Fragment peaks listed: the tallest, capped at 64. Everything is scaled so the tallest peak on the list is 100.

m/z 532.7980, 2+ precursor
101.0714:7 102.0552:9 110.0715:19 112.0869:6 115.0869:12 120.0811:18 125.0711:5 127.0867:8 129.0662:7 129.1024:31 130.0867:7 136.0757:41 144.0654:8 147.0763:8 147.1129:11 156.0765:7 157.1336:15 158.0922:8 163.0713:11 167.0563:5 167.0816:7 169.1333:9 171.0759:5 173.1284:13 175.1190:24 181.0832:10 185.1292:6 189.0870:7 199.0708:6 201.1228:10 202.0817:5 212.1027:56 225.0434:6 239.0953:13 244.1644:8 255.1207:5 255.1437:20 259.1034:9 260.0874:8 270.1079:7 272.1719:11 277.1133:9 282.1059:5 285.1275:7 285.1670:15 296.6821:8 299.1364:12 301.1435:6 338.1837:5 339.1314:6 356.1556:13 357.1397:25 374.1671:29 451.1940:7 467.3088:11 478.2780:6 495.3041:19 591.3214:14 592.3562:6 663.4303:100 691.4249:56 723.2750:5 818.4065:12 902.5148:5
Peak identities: [(163.0713, "y2 +SG"), (277.1133, "y3 +N"), (374.1671, "y4 +P"), (129.0662, "b2 +AG"), (285.1670, "b3 +R"), (495.3041, "b5 +PI"), (592.3562, "b6 +P"), (296.6821, "b6²⁺"), (691.4249, "b7 +V"), (902.5148, "b9 +PN"), (259.1034, "y3-H2O"), (260.0874, "y3-NH3"), (356.1556, "y4-H2O"), (357.1397, "y4-NH3"), (478.2780, "b5-NH3"), (101.0714, "a2"), (467.3088, "a5"), (663.4303, "a7"), (299.1364, "int(PNS)"), (112.0869, "imm. R-NH3")]
Candidate: AGRPIPVPNSG
Certainty: 0.99
Alternatives: none close
Matched intensity: 42%; Bonds covered: 7 of 10; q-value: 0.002; Order taken from the database: A1-G2, P4-I5, S10-G11

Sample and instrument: Sample species: Arabidopsis thaliana. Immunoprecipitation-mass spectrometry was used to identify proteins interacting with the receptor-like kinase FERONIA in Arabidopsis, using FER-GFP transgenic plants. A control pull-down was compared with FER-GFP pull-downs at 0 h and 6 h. Digest: trypsin. Which instrument and fragmentation? Q Exactive Plus and HCD.